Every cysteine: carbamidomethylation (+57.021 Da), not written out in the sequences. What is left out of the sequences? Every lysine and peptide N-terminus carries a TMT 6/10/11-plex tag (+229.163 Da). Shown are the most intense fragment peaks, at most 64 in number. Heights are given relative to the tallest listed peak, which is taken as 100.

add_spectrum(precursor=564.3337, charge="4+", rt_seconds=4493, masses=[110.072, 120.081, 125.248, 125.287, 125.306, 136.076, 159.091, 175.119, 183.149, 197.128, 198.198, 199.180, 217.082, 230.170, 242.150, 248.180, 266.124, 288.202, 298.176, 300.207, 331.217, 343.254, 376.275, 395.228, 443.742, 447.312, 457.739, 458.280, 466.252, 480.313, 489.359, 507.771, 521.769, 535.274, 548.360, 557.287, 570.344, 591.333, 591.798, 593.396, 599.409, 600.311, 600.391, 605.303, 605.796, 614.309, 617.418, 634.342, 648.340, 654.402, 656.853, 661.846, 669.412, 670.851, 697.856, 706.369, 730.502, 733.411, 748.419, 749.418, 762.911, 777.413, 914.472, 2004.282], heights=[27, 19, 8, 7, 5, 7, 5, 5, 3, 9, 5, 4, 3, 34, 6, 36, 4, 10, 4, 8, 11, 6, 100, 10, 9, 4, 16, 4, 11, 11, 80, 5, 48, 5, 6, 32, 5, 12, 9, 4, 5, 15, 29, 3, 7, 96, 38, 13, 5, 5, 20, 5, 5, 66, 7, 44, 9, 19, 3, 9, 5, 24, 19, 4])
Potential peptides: {"TPYWHQANLALLQLK": "99%"}
Modifications: only the fixed ones
Formula: C101[13C]8H170N24[15N]2O25
Error: +0.8 ppm
Explained intensity: 71%
Backbone bonds with an ion: 13 of 14
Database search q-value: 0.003
Protein match: Phospholipase B-like (plbd2, A0A8C5AKA5)
Organism: Gadus morhua
Observed mass: 2253.306 Da
Specificity: one end was not made by the enzyme
Residues whose order the peaks leave open: P2-Y3
Matched peaks:
y1+	376.275
b8++	614.309
y2+	489.359
b9++	670.851
b6++	521.769
b10++	706.369
y3+	617.418
intact tag	230.170
b7++	557.287
y3-NH3+	600.391
imm. H	110.072
b4+	777.413
b5+	914.472
b5++	457.739
b3+	591.333
b1+	331.217
y4+	730.502
a4+	749.418
b8-NH3++	605.796
b10-NH3++	697.856
imm. Y	136.076
internal-LQ	242.150
b9-H2O++	661.846
y3-H2O+	599.409
imm. W	159.091
b11++	762.911
internal-HQ	266.124
b8-H2O++	605.303

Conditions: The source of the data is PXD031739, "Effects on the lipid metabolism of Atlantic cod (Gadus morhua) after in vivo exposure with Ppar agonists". The biological material was derived from Gadus morhua. Recorded for this sample: material: liver. The proteins had been digested by trypsin. Instrument used: Q Exactive. Fragmentation used: HCD.